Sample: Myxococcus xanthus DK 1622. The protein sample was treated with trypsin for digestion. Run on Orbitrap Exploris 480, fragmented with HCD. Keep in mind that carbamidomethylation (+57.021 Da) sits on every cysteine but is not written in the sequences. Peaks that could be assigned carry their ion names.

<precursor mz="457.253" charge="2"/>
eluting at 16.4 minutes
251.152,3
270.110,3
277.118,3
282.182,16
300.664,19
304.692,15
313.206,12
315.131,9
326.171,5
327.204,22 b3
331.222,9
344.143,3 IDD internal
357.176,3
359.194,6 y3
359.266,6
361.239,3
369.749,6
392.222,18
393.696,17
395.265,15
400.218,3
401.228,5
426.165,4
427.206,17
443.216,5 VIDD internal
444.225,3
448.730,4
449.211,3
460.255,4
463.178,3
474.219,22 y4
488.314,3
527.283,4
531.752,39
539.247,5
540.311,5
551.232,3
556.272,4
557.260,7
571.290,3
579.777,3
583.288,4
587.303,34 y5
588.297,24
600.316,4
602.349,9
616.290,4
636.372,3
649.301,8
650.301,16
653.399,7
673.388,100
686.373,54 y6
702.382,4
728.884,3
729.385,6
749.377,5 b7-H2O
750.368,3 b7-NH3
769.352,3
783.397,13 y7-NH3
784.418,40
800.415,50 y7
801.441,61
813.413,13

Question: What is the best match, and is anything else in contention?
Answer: INVIDDPK - 0.99

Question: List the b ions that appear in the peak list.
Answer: b3.

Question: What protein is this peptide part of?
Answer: Peptidase, M48 (Ste24 endopeptidase) family (MXAN_5933, Q1CZV3), residues 93 to 100.

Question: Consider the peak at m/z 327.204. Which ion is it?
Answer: m/z 327.204 is b3: the first 3 residues (INV), charge 1+.

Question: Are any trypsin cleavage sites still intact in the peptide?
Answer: The peptide contains none.